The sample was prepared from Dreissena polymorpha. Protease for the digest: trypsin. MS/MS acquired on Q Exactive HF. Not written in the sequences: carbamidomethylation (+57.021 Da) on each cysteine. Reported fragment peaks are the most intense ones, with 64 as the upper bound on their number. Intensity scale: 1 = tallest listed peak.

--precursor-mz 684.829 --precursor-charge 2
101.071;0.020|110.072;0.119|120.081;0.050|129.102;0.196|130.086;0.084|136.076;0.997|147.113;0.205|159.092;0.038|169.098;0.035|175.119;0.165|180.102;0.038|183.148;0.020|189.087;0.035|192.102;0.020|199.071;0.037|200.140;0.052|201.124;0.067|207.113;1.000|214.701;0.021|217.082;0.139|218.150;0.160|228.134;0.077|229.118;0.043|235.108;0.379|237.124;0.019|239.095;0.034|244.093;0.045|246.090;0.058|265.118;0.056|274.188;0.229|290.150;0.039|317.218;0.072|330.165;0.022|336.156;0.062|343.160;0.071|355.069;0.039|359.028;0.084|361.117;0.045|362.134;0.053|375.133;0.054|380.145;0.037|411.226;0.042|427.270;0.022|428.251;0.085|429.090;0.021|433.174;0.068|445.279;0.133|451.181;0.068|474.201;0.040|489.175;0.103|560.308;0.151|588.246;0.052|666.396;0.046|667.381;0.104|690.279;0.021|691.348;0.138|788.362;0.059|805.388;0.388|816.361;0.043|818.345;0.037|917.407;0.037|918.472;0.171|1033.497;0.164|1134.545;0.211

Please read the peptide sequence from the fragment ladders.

Neutral precursor mass: 1367.643 Da, from m/z 684.829 at charge 2+.

y-ion ladder, read starting at the C-terminus, from H2O plus a proton (19.018):
y1 147.113: +128.095 = K
y2 218.150: +71.037 = A
y3 317.218: +99.068 = V
y4 445.279: +128.061 = Q
y5 560.308: +115.029 = D
y6 691.348: +131.040 = M
y7 805.388: +114.040 = N
y8 918.472: +113.084 = L/I
y9 1033.497: +115.025 = D
y10 1134.545: +101.048 = T
From the last y ion to the intact peptide (MH+): 234.11 = possibly A + Y, or F + S, or H + P (order not shown)

b ladder, read from the N-terminal end, beginning with a proton (1.007):
b2 235.108: +234.101 = possibly A + Y, or F + S, or H + P (order not shown)
b3 336.156: +101.048 = T
b4 451.181: +115.025 = D

Partial sequence: [gap 234.101]TDLNMDQVAK. Each L may be isoleucine.

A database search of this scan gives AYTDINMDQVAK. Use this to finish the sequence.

234.101: AY, 234.100 by calculation
Whole peptide: calculated 1367.639 Da, measured 1367.643.

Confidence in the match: very high
Peaks accounted for: 147.11: y1; 218.15: y2; 317.22: y3; 445.28: y4; 560.31: y5; 691.35: y6; 805.39: y7; 918.47: y8; 1033.50: y9; 1134.55: y10; 235.11: b2; 336.16: b3; 451.18: b4; 129.10: y1-H2O; 130.09: y1-NH3; 200.14: y2-H2O; 201.12: y2-NH3; 427.27: y4-H2O; 428.25: y4-NH3; 788.36: y7-NH3; 433.17: b4-H2O; 207.11: a2; 189.09: internal TD-CO; 199.07: internal TD-H2O; 217.08: internal TD; 228.13: internal IN; 229.12: internal DI; 237.12: internal YT-CO; 244.09: internal DQ; 246.09: internal NM; 265.12: internal YT; 330.17: internal TDI; 343.16: internal DIN; 361.12: internal NMD; 362.13: internal YTD-H2O; 375.13: internal MDQ; 380.15: internal YTD; 474.20: internal DINM; 489.18: internal NMDQ; 101.07: immonium Q; 136.08: immonium Y